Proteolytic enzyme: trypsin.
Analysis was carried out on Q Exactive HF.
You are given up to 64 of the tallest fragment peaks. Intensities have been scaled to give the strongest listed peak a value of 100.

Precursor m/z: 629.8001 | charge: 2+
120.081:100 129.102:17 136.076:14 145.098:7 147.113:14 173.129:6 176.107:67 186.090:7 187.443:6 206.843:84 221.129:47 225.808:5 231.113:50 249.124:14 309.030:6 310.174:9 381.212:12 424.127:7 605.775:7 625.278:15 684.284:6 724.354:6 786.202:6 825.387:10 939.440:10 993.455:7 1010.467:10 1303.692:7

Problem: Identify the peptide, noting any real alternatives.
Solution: {"FTANTVEDAYK": "99%"}

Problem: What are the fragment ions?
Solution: 120.081 imm. F, 231.113 b2-H2O+, 221.129 a2+, 129.102 y1-H2O+, 625.278 y5+, 147.113 y1+, 136.076 imm. Y, 249.124 b2+, 381.212 y3+, 939.440 y8+, 1010.467 y9+, 825.387 y7+, 310.174 y2+, 993.455 y9-NH3+, 724.354 y6+

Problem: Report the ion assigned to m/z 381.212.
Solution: For m/z 381.212, the assignment is y3+: the last 3 residues (AYK), charge 1+.

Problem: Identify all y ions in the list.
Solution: y1, y2, y3, y5, y6, y7, y8 and y9.

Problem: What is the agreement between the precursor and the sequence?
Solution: The calculated value is m/z 629.8011, and the resulting error is -1.7 ppm.